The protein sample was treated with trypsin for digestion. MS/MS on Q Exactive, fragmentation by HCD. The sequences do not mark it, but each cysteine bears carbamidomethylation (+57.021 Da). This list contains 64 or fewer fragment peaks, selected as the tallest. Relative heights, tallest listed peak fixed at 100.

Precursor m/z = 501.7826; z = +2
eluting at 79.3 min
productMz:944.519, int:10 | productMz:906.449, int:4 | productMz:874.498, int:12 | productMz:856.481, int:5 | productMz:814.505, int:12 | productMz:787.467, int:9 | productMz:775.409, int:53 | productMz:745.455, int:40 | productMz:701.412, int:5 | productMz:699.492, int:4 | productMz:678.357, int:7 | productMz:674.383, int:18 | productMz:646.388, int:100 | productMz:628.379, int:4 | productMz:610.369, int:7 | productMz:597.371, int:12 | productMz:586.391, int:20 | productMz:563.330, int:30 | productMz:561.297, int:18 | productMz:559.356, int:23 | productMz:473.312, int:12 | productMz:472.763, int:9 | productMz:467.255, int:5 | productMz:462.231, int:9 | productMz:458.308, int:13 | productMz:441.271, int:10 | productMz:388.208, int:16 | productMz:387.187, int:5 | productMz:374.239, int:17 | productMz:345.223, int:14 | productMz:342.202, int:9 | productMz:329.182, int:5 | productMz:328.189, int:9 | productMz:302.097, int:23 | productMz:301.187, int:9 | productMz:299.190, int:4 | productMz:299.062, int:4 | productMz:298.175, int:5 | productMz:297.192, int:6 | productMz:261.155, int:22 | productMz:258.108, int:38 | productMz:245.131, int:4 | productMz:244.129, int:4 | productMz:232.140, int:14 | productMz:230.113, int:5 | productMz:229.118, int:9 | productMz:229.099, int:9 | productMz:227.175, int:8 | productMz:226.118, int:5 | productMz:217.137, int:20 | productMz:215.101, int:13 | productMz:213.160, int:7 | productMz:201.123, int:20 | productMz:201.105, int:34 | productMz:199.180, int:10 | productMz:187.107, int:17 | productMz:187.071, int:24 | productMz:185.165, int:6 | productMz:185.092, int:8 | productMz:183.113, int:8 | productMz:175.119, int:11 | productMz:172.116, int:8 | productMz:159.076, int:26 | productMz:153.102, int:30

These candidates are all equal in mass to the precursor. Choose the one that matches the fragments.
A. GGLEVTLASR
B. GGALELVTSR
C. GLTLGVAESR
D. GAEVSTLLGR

Option D. Matched b and y ions by option: 2 for A, 1 for B, 3 for C and 9 for D.

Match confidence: 0.99
Peak labels: y1 175.119, a3 230.113, y2 232.140, b3 258.108, y3 345.223, internal AEVS 387.187, y4 458.308, y5 559.356, y6-H2O 628.379, y6 646.388, y7 745.455, y8-H2O 856.481, y8 874.498